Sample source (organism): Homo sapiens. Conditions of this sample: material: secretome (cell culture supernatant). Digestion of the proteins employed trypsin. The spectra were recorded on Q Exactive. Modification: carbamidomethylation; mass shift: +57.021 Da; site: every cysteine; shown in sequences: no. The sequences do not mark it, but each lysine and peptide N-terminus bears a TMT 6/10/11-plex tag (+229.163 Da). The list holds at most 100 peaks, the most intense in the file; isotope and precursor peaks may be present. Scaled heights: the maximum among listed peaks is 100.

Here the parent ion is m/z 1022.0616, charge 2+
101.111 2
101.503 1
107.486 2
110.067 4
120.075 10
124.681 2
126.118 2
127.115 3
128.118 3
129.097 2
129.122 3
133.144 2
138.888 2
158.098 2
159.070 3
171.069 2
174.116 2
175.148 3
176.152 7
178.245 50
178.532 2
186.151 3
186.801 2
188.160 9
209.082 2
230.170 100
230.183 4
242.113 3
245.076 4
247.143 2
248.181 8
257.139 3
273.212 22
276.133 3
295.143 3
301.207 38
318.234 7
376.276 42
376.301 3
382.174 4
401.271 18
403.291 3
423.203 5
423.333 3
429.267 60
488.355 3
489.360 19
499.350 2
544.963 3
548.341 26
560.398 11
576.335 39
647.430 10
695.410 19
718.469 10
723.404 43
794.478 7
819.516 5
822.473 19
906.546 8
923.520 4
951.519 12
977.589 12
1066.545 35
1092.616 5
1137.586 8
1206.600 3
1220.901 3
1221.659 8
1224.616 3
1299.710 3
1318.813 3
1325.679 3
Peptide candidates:
- AQFFVEDASTASALK - 99%
Formula: C87[13C]8H149N19[15N]2O28
Calculated monoisotopic mass: 2042.1090 Da
Cleavages seen: 14 of 14
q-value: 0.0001
Protein's organism: Homo sapiens
Order taken from the database: none
Peak labels:
126.118	reporter ion
230.170	intact tag
245.076	int ED
247.143	int FV
273.212	a1
276.133	int QF
295.143	int FF
301.207	b1
376.276	y1
401.271	a2
423.203	int QFF
429.267	b2
489.360	y2
548.341	a3
560.398	y3
576.335	b3
647.430	y4
695.410	a4
718.469	y5
723.404	b4
794.478	a5
819.516	y6
822.473	b5
906.546	y7
923.520	a6
951.519	b6
977.589	y8
1066.545	b7
1092.616	y9
1137.586	b8
1206.600	b9-H2O
1221.659	y10
1224.616	b9